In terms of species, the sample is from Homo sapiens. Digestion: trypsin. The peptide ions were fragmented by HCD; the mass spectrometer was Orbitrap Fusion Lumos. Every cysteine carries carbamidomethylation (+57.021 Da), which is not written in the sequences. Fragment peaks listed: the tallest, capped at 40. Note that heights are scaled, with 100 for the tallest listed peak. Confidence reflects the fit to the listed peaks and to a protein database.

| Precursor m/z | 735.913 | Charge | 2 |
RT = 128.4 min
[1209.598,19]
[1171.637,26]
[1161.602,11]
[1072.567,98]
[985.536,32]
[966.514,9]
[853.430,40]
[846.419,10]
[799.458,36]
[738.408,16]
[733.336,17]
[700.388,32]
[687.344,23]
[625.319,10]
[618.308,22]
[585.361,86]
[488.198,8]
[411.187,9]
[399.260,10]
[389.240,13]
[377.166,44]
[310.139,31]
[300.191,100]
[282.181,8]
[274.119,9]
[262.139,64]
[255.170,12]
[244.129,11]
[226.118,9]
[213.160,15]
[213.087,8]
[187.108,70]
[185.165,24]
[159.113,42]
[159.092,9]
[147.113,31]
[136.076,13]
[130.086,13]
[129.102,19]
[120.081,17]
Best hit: SVLVSWVDPVLEK
Reliability: 0.99
Calculated monoisotopic mass: 1469.8130 Da
Bond coverage: 9 of 12
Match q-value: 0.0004
Organism: Homo sapiens
Precursor neutral mass: 1469.811 Da
Cleavage: one end was not made by the enzyme
Ions assigned: y1 +K (147.113), y3 +LE (389.240), y5 +PV (585.361), y6 +D (700.388), y7 +V (799.458), y8 +W (985.536), y9 +S (1072.567), y10 +V (1171.637), b2 +SV (187.108), b3 +L (300.191), b4 +V (399.260), y1-H2O (129.102), y1-NH3 (130.086), b3-H2O (282.181), a2 (159.113), int(VL-CO) (185.165), int(DP) (213.087), int(VL) (213.160), int(SW) (274.119), W immonium (159.092)